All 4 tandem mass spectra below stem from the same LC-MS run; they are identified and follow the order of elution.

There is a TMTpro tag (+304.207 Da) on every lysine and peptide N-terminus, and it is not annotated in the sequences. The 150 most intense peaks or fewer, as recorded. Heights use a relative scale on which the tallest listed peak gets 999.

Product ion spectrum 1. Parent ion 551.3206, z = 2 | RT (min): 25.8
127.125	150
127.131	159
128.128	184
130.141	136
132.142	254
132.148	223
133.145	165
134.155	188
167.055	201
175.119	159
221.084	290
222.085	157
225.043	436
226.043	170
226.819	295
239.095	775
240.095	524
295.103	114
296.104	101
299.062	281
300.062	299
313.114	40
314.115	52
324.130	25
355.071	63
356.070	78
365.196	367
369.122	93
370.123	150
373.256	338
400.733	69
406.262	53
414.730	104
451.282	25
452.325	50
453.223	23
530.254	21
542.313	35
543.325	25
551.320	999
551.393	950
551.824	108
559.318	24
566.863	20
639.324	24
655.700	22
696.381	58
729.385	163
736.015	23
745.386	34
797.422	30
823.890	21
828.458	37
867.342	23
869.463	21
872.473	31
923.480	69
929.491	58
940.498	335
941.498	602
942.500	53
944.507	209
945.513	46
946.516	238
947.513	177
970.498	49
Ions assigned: y1 +R 175.119 | y3 +VV 373.256 | y5 +AD 559.318 | y6 +H 696.381 | b1 +T 406.262 | b2 +H 543.325 | b4 +AD 729.385 | b4++ 365.196 | b5 +V 828.458 | b5++ 414.730 | precursor-H2O++ 542.313 | precursor++ 551.320 | reporter 127.125 | reporter 127.131 | reporter 128.128 | reporter 130.141 | reporter 132.142 | reporter 132.148 | reporter 133.145 | reporter 134.155 | precursor++ M+1 551.824
Candidate peptides:
* THADVVR, 90%

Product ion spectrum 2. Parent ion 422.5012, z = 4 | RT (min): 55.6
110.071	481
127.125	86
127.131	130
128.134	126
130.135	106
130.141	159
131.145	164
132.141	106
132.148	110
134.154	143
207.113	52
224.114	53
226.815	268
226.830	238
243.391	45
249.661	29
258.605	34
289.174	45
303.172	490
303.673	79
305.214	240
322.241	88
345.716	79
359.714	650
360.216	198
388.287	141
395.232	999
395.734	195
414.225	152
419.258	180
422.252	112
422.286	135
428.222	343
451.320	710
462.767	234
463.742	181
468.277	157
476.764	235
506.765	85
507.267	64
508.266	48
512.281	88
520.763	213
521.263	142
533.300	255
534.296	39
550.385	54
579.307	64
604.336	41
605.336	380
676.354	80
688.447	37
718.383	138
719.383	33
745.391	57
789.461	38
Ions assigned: y1 +K 451.320 | y2 +V 550.385 | b1 +Y 468.277 | b2 +H 605.336 | b2++ 303.172 | b3++ +L 359.714 | b4 +A 789.461 | b4++ 395.232 | b5++ +Y 476.764 | b6++ +A 512.281 | Imm-H 110.071 | whole tag 305.214 | reporter 127.125 | reporter 127.131 | reporter 128.134 | reporter 130.135 | reporter 130.141 | reporter 131.145 | reporter 132.141 | reporter 132.148 | reporter 134.154 | b2++ M+1 303.673 | b3++ M+1 360.216 | b4++ M+1 395.734
Candidate peptides:
* YHLAYANVK, 99%

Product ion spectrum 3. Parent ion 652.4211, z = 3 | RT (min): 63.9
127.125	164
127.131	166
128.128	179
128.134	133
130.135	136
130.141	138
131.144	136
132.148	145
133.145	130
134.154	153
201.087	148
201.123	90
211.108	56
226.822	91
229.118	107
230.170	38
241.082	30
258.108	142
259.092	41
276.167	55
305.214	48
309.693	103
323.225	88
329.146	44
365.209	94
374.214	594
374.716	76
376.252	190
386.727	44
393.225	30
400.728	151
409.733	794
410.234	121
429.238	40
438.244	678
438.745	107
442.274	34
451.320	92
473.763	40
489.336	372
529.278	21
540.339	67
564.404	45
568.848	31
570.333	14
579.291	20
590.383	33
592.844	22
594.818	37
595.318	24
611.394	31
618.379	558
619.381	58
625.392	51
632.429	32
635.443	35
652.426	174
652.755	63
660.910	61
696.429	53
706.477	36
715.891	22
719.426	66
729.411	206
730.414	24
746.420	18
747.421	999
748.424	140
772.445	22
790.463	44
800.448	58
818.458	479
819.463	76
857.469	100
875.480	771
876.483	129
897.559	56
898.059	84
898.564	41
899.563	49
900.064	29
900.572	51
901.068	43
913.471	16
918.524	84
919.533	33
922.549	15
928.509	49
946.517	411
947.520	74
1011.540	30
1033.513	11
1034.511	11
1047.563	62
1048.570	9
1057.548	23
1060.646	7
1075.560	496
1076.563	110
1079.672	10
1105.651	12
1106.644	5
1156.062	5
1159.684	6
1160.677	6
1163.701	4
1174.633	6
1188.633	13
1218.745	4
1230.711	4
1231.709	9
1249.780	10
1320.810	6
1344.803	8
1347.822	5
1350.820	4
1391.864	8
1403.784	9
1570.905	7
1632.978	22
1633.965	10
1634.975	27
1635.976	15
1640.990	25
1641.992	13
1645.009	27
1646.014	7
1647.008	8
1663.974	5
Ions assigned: y1 +K 451.320 | y2 +I 564.404 | y3 +A 635.443 | y4 +A 706.477 | y8 1105.651 | y9 +I 1218.745 | b4 1079.672 | b4++ 540.339 | b5++ +G 568.848 | b6 +L 1249.780 | b6++ 625.392 | b7 +A 1320.810 | b7++ 660.910 | b8++ +A 696.429 | whole tag 305.214 | reporter 127.125 | reporter 127.131 | reporter 128.128 | reporter 128.134 | reporter 130.135 | reporter 130.141 | reporter 131.144 | reporter 132.148 | reporter 133.145 | reporter 134.154
Candidate peptides:
* KINDGLAAIK, 90%

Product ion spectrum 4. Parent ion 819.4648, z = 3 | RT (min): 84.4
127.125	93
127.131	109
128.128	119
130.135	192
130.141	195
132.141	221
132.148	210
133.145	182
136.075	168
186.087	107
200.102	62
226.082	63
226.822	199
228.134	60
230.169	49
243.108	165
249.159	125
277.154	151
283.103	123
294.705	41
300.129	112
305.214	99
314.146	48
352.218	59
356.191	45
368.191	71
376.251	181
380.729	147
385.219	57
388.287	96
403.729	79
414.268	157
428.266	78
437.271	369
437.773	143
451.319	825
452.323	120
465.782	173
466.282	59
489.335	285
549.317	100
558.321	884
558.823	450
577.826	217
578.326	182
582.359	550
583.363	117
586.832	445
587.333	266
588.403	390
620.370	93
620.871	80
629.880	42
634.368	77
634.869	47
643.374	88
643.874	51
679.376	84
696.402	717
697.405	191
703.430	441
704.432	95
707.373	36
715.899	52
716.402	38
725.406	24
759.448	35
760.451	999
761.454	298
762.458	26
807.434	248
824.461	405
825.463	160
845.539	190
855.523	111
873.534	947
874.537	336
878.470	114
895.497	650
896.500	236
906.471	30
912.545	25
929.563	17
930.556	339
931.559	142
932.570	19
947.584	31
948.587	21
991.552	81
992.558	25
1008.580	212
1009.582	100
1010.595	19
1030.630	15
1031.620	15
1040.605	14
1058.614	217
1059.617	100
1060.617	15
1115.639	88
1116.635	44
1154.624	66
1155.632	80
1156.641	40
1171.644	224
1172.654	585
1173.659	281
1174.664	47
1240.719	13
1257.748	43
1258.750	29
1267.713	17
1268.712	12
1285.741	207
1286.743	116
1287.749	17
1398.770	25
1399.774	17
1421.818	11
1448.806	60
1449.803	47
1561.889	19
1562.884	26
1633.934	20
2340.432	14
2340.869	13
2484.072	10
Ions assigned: y1 +K 451.319 | y2 +M 582.359 | y3 +N 696.402 | y4 +Q 824.461 | y5 +A 895.497 | y6 +L 1008.580 | y7 +Y 1171.644 | y10 +GGI 1398.770 | b1 +A 376.251 | b2 +L 489.335 | b3 +V 588.403 | b4 +D 703.430 | b5 +G 760.451 | b6 +I 873.534 | b7 +G 930.556 | b8 +Q 1058.614 | b9 +G 1115.639 | b10 +G 1172.654 | b11 +I 1285.741 | b12 +Y 1448.806 | b13 +L 1561.889 | y3-NH3 679.376 | y4-NH3 807.434 | y5-NH3 878.470 | y6-NH3 991.552 | y7-NH3 1154.624 | b6-H2O 855.523 | b7-H2O 912.545 | b8-H2O 1040.605 | b10-NH3 1155.632 | a6 845.539 | a11 1257.748 | int GQ 186.087 | int AQ 200.102 | int GIG 228.134 | int QN 243.108 | int IY-CO 249.159 | int IY 277.154 | int GQGG 300.129 | int AQN 314.146 | int GIGQ 356.191 | Imm-Y 136.075 | whole tag 305.214 | reporter 127.125 | reporter 127.131 | reporter 128.128 | reporter 130.135 | reporter 130.141 | reporter 132.141 | reporter 132.148 | reporter 133.145 | y1 M+1 452.323 | y2 M+1 583.363 | y3 M+1 697.405 | b4 M+1 704.432 | b5 M+1 761.454 | b5 M+2 762.458 | y4 M+1 825.463 | b6 M+1 874.537 | y5 M+1 896.500 | b7 M+1 931.559 | b7 M+2 932.570 | y6-NH3 M+1 992.558 | y6 M+1 1009.582 | b8 M+1 1059.617 | b8 M+2 1060.617 | b9 M+1 1116.635 | b10-NH3 M+1 1156.641 | b10 M+1 1173.659 | b10 M+2 1174.664 | a11 M+1 1258.750 | b11 M+1 1286.743 | b11 M+2 1287.749 | y10 M+1 1399.774 | b12 M+1 1449.803 | b13 M+1 1562.884
Candidate peptides:
* ALVDGIGQGGIYLAQNMK, 99%

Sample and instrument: organism=Bdellovibrio bacteriovorus HD100. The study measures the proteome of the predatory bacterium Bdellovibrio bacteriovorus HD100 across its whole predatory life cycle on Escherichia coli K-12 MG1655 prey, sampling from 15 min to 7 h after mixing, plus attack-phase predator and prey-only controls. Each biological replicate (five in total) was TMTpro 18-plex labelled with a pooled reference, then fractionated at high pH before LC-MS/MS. Sample conditions: strain: HD100 and K-12 MG1655; material: cell pellet; genotype: wild type; medium: Ca/HEPES buffer. Protease: trypsin. Acquired on Orbitrap Fusion Lumos.